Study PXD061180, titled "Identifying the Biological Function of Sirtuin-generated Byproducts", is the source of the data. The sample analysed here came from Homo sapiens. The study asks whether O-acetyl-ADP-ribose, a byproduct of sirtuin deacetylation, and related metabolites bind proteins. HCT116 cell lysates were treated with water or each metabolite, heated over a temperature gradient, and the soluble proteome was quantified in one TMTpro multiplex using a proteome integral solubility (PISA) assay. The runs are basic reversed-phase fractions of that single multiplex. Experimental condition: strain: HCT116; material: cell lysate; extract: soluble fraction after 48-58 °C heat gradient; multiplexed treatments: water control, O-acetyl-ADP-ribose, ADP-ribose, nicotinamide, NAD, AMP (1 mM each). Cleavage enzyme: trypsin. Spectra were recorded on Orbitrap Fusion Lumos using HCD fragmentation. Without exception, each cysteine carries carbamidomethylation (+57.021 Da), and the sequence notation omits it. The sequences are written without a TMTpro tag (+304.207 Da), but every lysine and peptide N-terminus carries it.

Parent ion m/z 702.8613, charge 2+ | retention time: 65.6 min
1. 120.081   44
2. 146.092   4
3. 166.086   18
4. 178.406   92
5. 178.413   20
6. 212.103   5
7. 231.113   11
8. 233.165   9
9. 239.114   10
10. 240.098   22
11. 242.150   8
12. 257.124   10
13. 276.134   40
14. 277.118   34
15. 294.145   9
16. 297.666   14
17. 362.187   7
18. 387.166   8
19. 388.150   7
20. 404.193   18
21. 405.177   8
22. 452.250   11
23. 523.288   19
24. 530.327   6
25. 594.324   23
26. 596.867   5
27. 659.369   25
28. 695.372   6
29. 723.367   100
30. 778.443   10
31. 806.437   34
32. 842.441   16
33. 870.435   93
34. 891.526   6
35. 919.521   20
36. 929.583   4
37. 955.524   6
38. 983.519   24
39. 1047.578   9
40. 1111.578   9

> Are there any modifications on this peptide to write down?
Yes. Modification list: oxidation on M1.

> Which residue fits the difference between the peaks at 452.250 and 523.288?
The observed gap, 71.038, agrees with the residue mass of alanine (A), 71.037.

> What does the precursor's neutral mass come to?
Mass (neutral) 1403.708 Da, computed as (m/z − 1.00728) × 2.

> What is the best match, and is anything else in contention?
M[+15.9949]AAEFIQQF
ID confidence: high

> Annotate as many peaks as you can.
723.367 is b4 | 870.435 is b5 | 120.081 is immonium F | 276.134 is y2-H2O | 277.118 is y2-NH3 | 806.437 is b5-CH4SO | 659.369 is b4-CH4SO | 983.519 is b6 | 594.324 is b3 | 919.521 is b6-CH4SO | 523.288 is b2 | 166.086 is y1 | 404.193 is y3-H2O | 842.441 is a5 | 452.250 is b1 | 257.124 is internal QQ | 1047.578 is b7-CH4SO | 1111.578 is b7 | 294.145 is y2 | 405.177 is y3-NH3 | 242.150 is internal IQ | 955.524 is a6 | 530.327 is b3-CH4SO | 695.372 is a4

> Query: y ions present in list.
y1 and y2.